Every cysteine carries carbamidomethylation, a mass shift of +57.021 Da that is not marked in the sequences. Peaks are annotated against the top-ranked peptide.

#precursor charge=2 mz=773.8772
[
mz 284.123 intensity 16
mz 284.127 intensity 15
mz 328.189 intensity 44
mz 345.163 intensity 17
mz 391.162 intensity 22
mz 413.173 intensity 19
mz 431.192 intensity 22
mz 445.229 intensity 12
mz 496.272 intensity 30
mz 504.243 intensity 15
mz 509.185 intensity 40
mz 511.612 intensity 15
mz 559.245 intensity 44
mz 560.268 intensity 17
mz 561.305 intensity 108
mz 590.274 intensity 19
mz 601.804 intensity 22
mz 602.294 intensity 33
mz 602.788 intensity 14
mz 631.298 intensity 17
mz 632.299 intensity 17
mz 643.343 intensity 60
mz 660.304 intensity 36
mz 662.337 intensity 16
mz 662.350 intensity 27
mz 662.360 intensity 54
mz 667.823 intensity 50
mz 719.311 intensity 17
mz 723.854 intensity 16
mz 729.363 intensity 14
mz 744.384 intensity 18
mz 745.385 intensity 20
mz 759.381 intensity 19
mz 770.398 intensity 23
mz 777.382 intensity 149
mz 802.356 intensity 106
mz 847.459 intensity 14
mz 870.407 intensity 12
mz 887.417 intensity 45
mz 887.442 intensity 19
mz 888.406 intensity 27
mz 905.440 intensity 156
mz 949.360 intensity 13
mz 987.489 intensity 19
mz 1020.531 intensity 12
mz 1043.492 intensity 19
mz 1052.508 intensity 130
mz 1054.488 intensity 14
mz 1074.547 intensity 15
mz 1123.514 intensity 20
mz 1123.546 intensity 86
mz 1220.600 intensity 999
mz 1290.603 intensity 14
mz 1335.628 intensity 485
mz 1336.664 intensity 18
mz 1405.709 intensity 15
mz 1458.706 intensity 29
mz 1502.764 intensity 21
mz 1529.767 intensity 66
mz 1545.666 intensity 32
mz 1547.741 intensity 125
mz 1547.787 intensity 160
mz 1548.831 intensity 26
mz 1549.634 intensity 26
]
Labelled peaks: 590.274 = y5 | 802.356 = y7 +PD | 1043.492 = y9 +QI | 391.162 = b3 +EFN | 504.243 = b4 +I | 632.299 = b5 +Q | 745.385 = b6 +I | 1054.488 = b9-H2O
Match: EFNIQIPDDQAEK - 90%
Modifications: none; Elemental formula: C67H103N17O25; Monoisotopic mass: 1545.7311 Da; Precursor error: +5.7 ppm; Backbone bonds with an ion: 5 of 12; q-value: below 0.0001; Taxon: Chryseobacterium nematophagum; Observed mass: 1545.740 Da; Order not shown by the fragments: E1-N3, P7-D8, D9-K13
Probable second peptide in the scan: VIDPAFQDTPMSVK (2+, m/z 774.40): 496.272 = b5 | 561.305 = y5 | 643.343 = b6 | 662.350 = y6 | 777.382 = y7 | 905.440 = y8 | 1052.508 = y9 | 1123.546 = y10 | 1220.600 = y11 | 1335.628 = y12

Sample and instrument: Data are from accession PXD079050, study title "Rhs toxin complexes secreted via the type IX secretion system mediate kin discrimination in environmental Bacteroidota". The specimen is from Chryseobacterium nematophagum. Experimental condition: material: culture supernatant (secreted proteins); genotype: wild type; time: overnight culture; extract: TCA precipitation. Proteins were digested with trypsin. Analysis was carried out on timsTOF HT.